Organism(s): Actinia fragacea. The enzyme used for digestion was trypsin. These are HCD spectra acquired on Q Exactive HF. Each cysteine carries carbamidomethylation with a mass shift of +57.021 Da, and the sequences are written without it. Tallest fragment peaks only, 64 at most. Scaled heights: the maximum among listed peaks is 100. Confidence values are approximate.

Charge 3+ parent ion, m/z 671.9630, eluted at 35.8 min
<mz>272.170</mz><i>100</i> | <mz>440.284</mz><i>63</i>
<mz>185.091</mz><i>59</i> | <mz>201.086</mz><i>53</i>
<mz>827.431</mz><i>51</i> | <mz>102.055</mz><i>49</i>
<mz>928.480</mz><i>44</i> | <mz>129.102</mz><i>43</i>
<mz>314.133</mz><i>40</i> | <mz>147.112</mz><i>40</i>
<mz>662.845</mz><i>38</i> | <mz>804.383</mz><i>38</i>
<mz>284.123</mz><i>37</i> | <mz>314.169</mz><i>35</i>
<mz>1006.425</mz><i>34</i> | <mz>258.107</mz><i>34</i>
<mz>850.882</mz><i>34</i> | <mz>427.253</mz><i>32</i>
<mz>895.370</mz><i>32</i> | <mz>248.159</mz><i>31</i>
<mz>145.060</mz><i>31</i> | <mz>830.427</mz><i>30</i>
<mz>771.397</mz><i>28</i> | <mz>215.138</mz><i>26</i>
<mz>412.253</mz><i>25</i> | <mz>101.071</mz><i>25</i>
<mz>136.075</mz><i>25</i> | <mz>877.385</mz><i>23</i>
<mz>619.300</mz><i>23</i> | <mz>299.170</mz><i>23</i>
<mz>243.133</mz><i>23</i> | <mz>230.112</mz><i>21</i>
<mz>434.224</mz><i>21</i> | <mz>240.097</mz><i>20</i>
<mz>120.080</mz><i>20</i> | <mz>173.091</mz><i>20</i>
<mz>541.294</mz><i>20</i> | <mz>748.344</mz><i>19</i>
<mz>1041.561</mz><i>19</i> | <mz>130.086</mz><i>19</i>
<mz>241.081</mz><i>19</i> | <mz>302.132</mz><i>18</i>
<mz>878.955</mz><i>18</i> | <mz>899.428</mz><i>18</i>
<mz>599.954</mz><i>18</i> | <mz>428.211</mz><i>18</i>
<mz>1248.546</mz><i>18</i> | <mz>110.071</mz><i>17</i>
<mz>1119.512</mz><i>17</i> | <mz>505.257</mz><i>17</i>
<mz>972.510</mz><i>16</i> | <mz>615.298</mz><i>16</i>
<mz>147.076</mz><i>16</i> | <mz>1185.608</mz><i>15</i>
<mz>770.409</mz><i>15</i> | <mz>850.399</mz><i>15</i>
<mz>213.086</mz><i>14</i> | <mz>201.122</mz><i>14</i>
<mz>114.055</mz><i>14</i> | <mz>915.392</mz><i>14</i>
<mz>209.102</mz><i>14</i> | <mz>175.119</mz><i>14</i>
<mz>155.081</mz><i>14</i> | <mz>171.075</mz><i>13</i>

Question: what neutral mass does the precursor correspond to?
In daltons, 2012.867, from (m/z − 1.00728) × 3.

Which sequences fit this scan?
(ac)-AAEVESHEIEEENAGETK [99%]

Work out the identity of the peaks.
imm(E) 102.055, imm(H) 110.071, b1 114.055, y1-H2O 129.102, y1-NH3 130.086, y1 147.112, b2 185.091, y4-NH3++ 209.102, internal AGE-H2O 240.097, y2 248.159, internal AGE 258.107, b3 314.133, y4 434.224, y5 505.257, y6 619.300, y7 748.344, y15++ 850.882, y8 877.385, b8 895.370, y16++ 915.392, y9 1006.425, y10 1119.512, y11 1248.546

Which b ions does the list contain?
b1, b2, b3 and b8.

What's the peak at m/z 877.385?
m/z 877.385 represents y8, namely the last 8 residues (EENAGETK), charge 1+.

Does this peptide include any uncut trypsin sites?
Missed cleavages: none.